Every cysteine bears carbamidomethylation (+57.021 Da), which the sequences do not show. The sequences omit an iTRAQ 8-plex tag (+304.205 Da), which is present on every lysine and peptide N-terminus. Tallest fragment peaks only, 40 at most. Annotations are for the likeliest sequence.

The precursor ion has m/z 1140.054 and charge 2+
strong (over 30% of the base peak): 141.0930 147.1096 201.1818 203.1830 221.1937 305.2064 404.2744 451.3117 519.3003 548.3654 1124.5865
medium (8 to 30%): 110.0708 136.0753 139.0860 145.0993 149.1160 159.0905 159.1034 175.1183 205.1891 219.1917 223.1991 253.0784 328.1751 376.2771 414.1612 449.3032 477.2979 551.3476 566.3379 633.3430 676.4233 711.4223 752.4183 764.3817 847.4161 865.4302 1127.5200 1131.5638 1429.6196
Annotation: 159.0905 -> imm(W) | 305.2064 -> cleaved tag | 376.2771 -> a1 | 404.2744 -> b1 | 451.3117 -> y1 | 519.3003 -> b2 | 566.3379 -> y2 | 633.3430 -> b4 | 752.4183 -> y3 | 764.3817 -> b5 | 847.4161 -> b6-H2O | 865.4302 -> b6 | 1127.5200 -> b8
Suggested sequence: VDGGMTFDEGDVWDK
Conf.: very strong, 99%
Theoretical neutral mass: 2278.1037 Da
From protein: Peptidase M60 domain-containing protein (C7M84_018882, A0A423SG64)
Residues: 619-633
Stretches of unproven order: F7-D8, E9-V12

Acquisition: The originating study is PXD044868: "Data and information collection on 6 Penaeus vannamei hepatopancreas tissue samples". In terms of species, the sample is from Penaeus vannamei. Sample conditions: material: hepatopancreas; treatment: white spot syndrome virus infection; time: 12 h post infection. Proteolysis was carried out with trypsin. MS used: Q Exactive HF.